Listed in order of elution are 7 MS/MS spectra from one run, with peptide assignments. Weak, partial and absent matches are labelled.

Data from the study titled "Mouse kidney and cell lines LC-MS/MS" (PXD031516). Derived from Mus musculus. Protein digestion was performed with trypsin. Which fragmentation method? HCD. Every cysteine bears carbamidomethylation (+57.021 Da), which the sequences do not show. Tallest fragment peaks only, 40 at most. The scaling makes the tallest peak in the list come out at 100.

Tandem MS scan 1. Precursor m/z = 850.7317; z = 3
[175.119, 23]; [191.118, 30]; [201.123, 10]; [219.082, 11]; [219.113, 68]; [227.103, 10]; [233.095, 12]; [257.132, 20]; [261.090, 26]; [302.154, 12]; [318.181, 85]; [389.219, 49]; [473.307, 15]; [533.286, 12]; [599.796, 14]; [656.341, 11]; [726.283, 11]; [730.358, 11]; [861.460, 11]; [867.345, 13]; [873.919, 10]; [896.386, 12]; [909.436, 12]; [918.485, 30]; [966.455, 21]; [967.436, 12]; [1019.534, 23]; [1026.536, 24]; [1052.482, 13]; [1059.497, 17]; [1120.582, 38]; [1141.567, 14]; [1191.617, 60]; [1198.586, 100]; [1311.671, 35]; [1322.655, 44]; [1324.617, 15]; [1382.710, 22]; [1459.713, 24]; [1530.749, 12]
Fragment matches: y1 +R = 175.12, y4 +CVV = 533.29, y7 +SQL = 861.46, y8 +G = 918.49, y9 +T = 1019.53, y10 +T = 1120.58, y11 +A = 1191.62, y12 +M = 1322.66, y13 +H = 1459.71, y13 2+ = 730.36, y14 +A = 1530.75, y16 2+ +SE = 873.92, y17 2+ +A = 909.44, y18 2+ +N = 966.46, y19 2+ +W = 1059.50, b3 +VAM = 302.15
Likeliest peptide: VAMEWNASEAHMATTGSQLCVVR as its M+2 isotope (99%)
Modifications: only the fixed ones | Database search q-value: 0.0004 | Stretches of unproven order: V1-M3, S8-E9, S17-L19, C20-V22

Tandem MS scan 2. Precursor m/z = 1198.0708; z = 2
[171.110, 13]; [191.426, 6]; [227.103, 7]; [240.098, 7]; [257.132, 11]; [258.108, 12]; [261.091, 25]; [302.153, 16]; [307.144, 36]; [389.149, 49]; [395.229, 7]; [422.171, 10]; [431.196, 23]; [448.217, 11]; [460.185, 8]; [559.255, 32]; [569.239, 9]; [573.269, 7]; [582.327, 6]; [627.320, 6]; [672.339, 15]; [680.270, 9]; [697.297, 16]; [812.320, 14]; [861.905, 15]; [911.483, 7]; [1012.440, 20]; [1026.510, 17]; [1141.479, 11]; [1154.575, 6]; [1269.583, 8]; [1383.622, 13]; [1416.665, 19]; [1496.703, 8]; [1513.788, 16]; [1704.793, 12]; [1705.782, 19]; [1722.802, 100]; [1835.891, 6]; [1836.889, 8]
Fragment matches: y2 +CK = 307.14, y3 +D = 422.17, y4 +F = 569.24, y5 +Q = 697.30, y6 +D = 812.32, y8 +SL = 1012.44, y9 +E = 1141.48, y10 +K = 1269.58, y11 +N = 1383.62, y12 +I = 1496.70, y14 +PE = 1722.80, y14 2+ = 861.91, y15 +I = 1835.89, b2 +AV = 171.11, b3 +M = 302.15, b4 +E = 431.20, b5 +Q = 559.26, b6 +I = 672.34, y5-NH3 = 680.27, y14-H2O = 1704.79, y14-NH3 = 1705.78, internal PE = 227.10, internal EQ-H2O = 240.10, internal EQ = 258.11, internal ME = 261.09, internal MEQ = 389.15, internal PEINK = 582.33, y15 13C = 1836.89
Likeliest peptide: AVMEQIPEINKESLDQFDCK as its M+1 isotope (99%)
Modifications: only the fixed ones | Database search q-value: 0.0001 | Stretches of unproven order: A1-V2, P7-E8, S13-L14, C19-K20

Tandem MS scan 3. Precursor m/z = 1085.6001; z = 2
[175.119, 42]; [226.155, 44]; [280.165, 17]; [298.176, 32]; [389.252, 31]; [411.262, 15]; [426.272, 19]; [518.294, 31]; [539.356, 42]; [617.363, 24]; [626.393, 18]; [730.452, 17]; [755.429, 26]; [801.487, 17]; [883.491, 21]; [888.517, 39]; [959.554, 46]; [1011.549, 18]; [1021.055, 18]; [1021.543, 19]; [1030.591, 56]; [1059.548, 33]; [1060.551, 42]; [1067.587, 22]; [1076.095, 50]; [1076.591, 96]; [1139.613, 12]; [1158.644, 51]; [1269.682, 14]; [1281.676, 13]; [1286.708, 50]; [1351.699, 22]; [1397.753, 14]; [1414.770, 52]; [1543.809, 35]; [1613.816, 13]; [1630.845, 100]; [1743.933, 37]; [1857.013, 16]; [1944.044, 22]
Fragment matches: y1 +R = 175.12, y3 +TI = 389.25, y4 +E = 518.29, y5 +V = 617.36, y6 +L = 730.45, y7 +A = 801.49, y8 +S = 888.52, y9 +A = 959.55, y10 +A = 1030.59, y11 +Q = 1158.64, y12 +Q = 1286.71, y13 +Q = 1414.77, y14 +E = 1543.81, y15 +S = 1630.85, y16 +L = 1743.93, y17 +L = 1857.01, y18 +S = 1944.04, y19 2+ +P = 1021.06, b2 +KP = 226.16, b4 +SL = 426.27, b5 +L = 539.36, b6 +S = 626.39, b7 +E = 755.43, b8 +Q = 883.49, b9 +Q = 1011.55, b10 +Q = 1139.61, b12 +AA = 1281.68, y12-NH3 = 1269.68, y13-NH3 = 1397.75, y15-NH3 = 1613.82, b13-NH3 = 1351.70, precursor-H2O 2+ = 1076.10, precursor-NH3 2+ = 1076.59, internal PSL-H2O = 280.17, internal PSL = 298.18, internal PSLL = 411.26
Likeliest peptide: KPSLLSEQQQAASALVETIR as its M+1 isotope (99%)
Modifications: none | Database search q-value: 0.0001 | Stretches of unproven order: T18-I19

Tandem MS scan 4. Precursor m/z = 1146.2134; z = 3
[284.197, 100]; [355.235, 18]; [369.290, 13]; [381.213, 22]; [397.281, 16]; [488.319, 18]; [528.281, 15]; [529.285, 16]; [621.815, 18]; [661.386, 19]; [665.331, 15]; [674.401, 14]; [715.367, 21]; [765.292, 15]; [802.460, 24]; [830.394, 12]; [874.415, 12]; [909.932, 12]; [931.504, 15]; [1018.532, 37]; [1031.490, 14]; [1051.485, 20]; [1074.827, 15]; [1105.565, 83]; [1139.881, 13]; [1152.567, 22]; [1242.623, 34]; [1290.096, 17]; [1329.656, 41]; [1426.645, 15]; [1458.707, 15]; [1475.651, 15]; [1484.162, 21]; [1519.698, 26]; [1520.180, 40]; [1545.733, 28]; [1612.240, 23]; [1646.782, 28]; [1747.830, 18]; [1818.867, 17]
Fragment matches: y4 = 488.32, y5 +W = 674.40, y6 +Q = 802.46, y7 +E = 931.50, y8 +S = 1018.53, y9 +S = 1105.57, y10 +H = 1242.62, y10 2+ = 621.82, y11 +S = 1329.66, y11 2+ = 665.33, y12 +E = 1458.71, y13 +S = 1545.73, y14 +T = 1646.78, y15 +T = 1747.83, y15 2+ = 874.42, y16 +A = 1818.87, y16 2+ = 909.93, y20 2+ = 1152.57, y22 2+ +CD = 1290.10, y24 2+ +CL = 1426.65, y25 2+ +D = 1484.16, y28 3+ +ALA = 1074.83, b3 +LVA = 284.20, b4 +L = 397.28, y25-NH3 2+ = 1475.65, precursor-NH3 3+ = 1139.88, internal VALA = 355.24
Likeliest peptide: LVALADCLCDKDLEATTSESHSSEQWSLLR as its M+2 isotope (99%)
Modifications: only the fixed ones | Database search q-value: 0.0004 | Stretches of unproven order: L1-V2, C7-L8, C9-D10, K11-E14, S27-R30

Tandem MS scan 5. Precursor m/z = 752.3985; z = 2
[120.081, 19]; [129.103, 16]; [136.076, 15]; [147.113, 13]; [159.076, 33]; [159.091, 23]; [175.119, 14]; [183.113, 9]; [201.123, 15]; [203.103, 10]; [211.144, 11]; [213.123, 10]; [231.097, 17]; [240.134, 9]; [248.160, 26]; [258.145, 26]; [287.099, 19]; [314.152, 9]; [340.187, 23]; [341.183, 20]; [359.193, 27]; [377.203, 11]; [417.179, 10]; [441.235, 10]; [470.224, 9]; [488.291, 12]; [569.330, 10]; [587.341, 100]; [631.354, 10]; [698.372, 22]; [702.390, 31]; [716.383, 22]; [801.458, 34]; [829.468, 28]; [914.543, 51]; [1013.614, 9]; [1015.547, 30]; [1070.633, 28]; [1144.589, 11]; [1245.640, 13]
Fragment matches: y1 +R = 175.12, y6 = 631.35, y7 +A = 702.39, y8 +V = 801.46, y9 +L = 914.54, y10 +V = 1013.61, y11 +G = 1070.63, b3 +N[Deamidated]GN = 287.10, immonium F = 120.08
Likeliest peptide: N[Deamidated]GNFGVLVATNVAAR (80%); NGN[Deamidated]FGVLVATNVAAR (20%)
Probable co-eluting peptide: TGVTEWLEPLETK, 2+, precursor 751.89. Ions: y1 = 147.11, b2 = 159.08, y2 = 248.16, b3 = 258.15, b4 = 359.19, y3 = 377.20, y5 = 587.34, y6 = 716.38, y7 = 829.47, y8 = 1015.55, y9 = 1144.59, y10 = 1245.64

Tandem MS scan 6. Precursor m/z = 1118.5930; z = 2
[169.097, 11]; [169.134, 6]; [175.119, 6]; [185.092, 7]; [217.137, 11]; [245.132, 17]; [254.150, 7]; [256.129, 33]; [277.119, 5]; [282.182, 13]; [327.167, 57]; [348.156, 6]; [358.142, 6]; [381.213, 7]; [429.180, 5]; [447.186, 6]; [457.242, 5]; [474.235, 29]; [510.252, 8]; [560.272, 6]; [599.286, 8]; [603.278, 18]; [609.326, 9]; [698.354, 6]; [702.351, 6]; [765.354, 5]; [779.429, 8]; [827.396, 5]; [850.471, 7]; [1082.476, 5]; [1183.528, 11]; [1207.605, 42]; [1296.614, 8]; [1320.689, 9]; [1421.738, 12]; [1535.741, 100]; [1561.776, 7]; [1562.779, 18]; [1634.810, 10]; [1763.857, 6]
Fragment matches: y3 +FSK = 381.21, y4 +E = 510.25, y5 +V = 609.33, y7 +GL = 779.43, y8 +A = 850.47, y11 +PME = 1207.61, y12 +L = 1320.69, y13 +T = 1421.74, b2 +LM = 245.13, a2 = 217.14, internal PME = 358.14, internal PMEA = 429.18, internal PMEAGL = 599.29
Likeliest peptide: LMISAGQLTLPMEAGLVEFSK as its M+1 isotope (80%); LMISAGQ[Deamidated]LTLPMEAGLVEFSK (10%)

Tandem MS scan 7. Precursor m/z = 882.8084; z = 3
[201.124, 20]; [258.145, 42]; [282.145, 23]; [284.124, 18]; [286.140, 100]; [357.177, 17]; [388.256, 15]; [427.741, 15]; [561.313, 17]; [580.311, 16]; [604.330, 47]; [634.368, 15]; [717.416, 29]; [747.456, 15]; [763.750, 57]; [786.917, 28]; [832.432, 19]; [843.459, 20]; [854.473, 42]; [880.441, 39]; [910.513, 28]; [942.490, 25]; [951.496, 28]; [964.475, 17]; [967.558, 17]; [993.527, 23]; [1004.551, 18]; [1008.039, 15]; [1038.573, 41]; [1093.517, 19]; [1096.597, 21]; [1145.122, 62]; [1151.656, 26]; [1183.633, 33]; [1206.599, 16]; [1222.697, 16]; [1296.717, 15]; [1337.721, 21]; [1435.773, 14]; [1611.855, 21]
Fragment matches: y3 +IQK = 388.26, y5 +SE = 604.33, y6 +I = 717.42, y7 +H = 854.47, y7 2+ = 427.74, y8 +L = 967.56, y9 +E = 1096.60, y10 +S = 1183.63, y11 +L = 1296.72, y14 +SDL = 1611.86, y18 2+ = 1004.55, y21 2+ +PPS = 1145.12, b3 +DGL = 286.14, b4 +A = 357.18, a3 = 258.15, internal SL = 201.12, internal PPS = 282.15
Likeliest peptide: DGLAPPSPSLVSDLLSELHISEIQK as its M+1 isotope (99%)
Modifications: none | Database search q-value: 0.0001 | Stretches of unproven order: D1-L3, P5-S7, P8-V11, S12-L14, S21-E22, I23-K25